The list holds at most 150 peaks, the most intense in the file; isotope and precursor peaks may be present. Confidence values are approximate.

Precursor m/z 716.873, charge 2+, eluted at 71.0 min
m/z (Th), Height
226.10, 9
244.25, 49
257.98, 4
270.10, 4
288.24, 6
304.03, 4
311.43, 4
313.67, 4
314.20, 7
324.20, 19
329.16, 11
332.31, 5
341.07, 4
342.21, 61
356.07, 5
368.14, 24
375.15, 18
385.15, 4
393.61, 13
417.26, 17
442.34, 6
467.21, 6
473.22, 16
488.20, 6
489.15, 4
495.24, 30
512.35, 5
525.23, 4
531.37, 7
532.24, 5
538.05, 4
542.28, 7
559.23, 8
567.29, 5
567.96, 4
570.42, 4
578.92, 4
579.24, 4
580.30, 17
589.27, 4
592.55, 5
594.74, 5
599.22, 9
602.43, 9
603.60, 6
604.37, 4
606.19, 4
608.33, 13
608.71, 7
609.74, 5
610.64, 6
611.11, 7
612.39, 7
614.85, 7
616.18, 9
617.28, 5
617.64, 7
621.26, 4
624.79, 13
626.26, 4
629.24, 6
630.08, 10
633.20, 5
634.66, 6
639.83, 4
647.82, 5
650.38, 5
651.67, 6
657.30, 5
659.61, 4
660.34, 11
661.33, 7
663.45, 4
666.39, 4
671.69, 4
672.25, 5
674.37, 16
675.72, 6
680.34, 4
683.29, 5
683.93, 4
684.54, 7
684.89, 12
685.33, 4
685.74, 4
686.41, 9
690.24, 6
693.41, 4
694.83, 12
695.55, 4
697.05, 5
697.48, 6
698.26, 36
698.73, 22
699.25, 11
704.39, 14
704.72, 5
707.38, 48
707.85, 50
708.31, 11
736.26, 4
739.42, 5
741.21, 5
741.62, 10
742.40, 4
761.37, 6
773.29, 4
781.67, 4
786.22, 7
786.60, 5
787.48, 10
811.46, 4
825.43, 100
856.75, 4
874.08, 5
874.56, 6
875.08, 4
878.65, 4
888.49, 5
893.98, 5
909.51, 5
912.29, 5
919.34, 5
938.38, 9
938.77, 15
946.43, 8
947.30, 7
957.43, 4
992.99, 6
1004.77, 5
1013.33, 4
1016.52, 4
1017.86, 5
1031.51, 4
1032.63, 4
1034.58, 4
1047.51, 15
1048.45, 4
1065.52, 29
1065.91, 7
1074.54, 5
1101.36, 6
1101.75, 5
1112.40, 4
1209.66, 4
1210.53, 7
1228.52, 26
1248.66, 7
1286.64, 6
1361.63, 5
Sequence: AIFYIPESHVEK
Estimated confidence: very high
Other possibilities: -
Modified residues: none | Molecular formula: C68H101N15O19 | Monoisotopic mass: 1431.7398 Da | Matched intensity: 21% | Bond coverage: 8 of 11 | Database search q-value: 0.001 | Protein's organism: Prymnesium parvum | Observed mass: 1431.731 Da | Residues whose order the peaks leave open: F3-Y4, P6-E7, V10-E11
Assignments:
b3-H2O 314.20
y3 375.15
a4 467.21
b4 495.24
y4 512.35
a5 580.30
y5 599.22
b5 608.33
y10 2+ 624.79
precursor-H2O 2+ 707.85
y7 825.43
y8 938.38
y10 1248.66
b11 1286.64
y11 1361.63

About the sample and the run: Sample origin: Prymnesium parvum. Experimental condition: strain: 12B1; material: lyophilized cell pellet; extract: tryptic peptides (urea/SDS lysate). Proteolysis was carried out with trypsin. Instrument = Orbitrap Fusion; fragmentation = CID. Fragment m/z values are accurate only to about 0.5.